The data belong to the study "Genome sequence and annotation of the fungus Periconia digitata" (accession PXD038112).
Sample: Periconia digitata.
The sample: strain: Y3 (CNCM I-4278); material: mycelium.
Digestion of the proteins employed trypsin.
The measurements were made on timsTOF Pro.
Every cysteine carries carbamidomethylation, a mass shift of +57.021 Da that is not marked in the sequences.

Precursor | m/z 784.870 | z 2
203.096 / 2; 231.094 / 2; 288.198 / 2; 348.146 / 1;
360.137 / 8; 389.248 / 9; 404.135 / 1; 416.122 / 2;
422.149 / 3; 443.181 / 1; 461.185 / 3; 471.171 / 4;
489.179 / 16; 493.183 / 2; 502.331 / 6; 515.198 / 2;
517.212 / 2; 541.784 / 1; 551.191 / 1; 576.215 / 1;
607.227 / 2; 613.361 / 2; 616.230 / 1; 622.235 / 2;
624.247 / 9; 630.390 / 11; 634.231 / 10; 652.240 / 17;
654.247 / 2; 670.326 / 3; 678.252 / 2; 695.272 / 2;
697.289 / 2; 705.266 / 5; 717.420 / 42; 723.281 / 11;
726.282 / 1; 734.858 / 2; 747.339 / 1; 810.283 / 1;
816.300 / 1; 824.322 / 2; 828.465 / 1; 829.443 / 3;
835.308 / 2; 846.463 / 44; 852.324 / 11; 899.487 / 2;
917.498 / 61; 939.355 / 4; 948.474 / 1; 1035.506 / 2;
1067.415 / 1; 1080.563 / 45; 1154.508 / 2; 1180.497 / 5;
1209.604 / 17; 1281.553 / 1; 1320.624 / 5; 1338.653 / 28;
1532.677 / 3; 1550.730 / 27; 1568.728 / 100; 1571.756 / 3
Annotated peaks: 288.198 -> y2; 389.248 -> y3; 502.331 -> y4; 630.390 -> y5; 717.420 -> y6; 846.463 -> y7; 917.498 -> y8; 1080.563 -> y9; 1209.604 -> y10; 1338.653 -> y11; 231.094 -> b2; 360.137 -> b3; 489.179 -> b4; 652.240 -> b5; 723.281 -> b6; 852.324 -> b7; 939.355 -> b8; 1067.415 -> b9; 1180.497 -> b10; 1281.553 -> b11; 613.361 -> y5-NH3; 828.465 -> y7-H2O; 829.443 -> y7-NH3; 899.487 -> y8-H2O; 1320.624 -> y11-H2O; 471.171 -> b4-H2O; 634.231 -> b5-H2O; 705.266 -> b6-H2O; 461.185 -> a4; 624.247 -> a5; 824.322 -> a7; 1568.728 -> precursor; 551.191 -> internal EEEY
Candidate: TEEEYAESQLTLR
Estimated confidence: 0.99
Formula: C66H105N17O27 | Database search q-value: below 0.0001 | Precursor neutral mass: 1567.725 Da | Order taken from the database: T1-E2, L12-R13